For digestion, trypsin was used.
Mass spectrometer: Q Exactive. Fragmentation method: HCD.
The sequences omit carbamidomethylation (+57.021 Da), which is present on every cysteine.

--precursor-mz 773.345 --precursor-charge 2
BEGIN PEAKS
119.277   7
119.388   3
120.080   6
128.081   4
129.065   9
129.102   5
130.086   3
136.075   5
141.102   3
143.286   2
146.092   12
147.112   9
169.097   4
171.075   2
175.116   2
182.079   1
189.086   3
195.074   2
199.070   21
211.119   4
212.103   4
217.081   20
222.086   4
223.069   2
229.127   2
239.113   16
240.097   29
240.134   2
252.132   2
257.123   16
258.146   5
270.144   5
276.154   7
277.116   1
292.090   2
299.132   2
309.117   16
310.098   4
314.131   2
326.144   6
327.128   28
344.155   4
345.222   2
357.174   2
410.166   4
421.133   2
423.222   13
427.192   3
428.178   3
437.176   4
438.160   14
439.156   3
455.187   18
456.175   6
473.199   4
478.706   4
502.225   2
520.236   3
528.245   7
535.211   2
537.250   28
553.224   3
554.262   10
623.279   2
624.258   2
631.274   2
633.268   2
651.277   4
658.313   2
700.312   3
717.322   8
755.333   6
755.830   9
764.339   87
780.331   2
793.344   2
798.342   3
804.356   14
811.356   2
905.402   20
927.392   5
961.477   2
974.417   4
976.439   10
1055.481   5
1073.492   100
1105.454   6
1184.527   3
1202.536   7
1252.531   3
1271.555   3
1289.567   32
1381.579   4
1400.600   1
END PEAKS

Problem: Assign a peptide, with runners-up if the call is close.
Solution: QQSEPATSYMFEK
Estimated probability: 99%
Lower-ranked matches: none

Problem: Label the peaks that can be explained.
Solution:
y9+: 1073.492
p-H2O++: 764.339
y11+: 1289.567
b2-NH3+: 240.097
b3-NH3+: 327.128
y9++: 537.250
int(SE-H2O): 199.070
y7+: 905.402
int(SE): 217.081
b4-H2O+: 455.187
b2+: 257.123
b2-H2O+: 239.113
y6+: 804.356
y3+: 423.222
y4+: 554.262
y8+: 976.439
y1+: 147.112
y5+: 717.322
y10+: 1202.536
y9-H2O++: 528.245
y2+: 276.154
b10-H2O+: 1105.454
b4-NH3+: 456.175
imm F: 120.080
b3-H2O+: 326.144
imm Y: 136.075
y2-H2O+: 258.146
y9-H2O+: 1055.481
y1-H2O+: 129.102
int(PAT): 270.144
int(PATSYM): 651.277
b9-H2O+: 974.417
b12-H2O+: 1381.579
int(PA): 169.097
b3+: 344.155
b4+: 473.199
y10-H2O+: 1184.527
b11-H2O+: 1252.531
y1-NH3+: 130.086
y11-H2O+: 1271.555
int(PATSY): 520.236
b5-NH3+: 553.224
int(TS): 189.086
int(PA-CO): 141.102
a2+: 229.127
b6-H2O+: 623.279
int(SEP): 314.131
b8-H2O+: 811.356
int(PAT-H2O): 252.132
int(PATS): 357.174
b6-NH3+: 624.258
int(TS-H2O): 171.075
y12-NH3+: 1400.600
int(FE): 277.116

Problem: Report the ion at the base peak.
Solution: What appears at m/z 1073.492 is y9+, namely the last 9 residues (PATSYMFEK), charge 1+.

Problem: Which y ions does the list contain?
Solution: y1, y2, y3, y4, y5, y6, y7, y8, y9, y10 and y11.